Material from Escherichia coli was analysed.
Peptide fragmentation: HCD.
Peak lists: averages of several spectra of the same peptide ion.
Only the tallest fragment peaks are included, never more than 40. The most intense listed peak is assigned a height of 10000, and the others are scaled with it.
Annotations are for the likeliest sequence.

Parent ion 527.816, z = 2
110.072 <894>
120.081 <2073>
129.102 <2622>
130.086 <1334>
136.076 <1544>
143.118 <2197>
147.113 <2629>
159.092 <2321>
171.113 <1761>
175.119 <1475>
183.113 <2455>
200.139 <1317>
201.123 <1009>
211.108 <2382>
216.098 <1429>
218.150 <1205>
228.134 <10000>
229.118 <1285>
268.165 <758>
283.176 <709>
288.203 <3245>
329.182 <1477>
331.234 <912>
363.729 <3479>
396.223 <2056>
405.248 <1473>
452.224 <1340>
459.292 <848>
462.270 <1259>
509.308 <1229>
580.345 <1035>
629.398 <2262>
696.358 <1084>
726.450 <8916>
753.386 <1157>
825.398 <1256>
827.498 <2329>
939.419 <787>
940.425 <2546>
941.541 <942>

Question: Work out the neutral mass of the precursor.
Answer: Result 1053.617 Da; calc: (m/z − 1.00728) × 2.

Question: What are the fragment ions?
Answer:
mz,ion
129.10,y1-H2O+
130.09,y1-NH3+
143.12,int. GL-CO
147.11,y1+
171.11,int. GL
200.14,a2+
201.12,y2-NH3+
211.11,b2-NH3+
216.10,int. NT
218.15,y2+
228.13,b2+
268.17,int. PGL
329.18,b3+
331.23,y3+
363.73,y7++
396.22,int. PGLQ
405.25,y8-H2O++
459.29,y4+
462.27,y9-H2O++
509.31,int. PGLQL
580.35,int. PGLQLA
629.40,y6+
726.45,y7+
827.50,y8+
941.54,y9+

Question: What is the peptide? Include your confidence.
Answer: LNTPGLQLAK
Assignment confidence: 99%

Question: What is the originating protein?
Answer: Uncharacterized protein YbjX (ybjX, P75829), residues 134 to 143.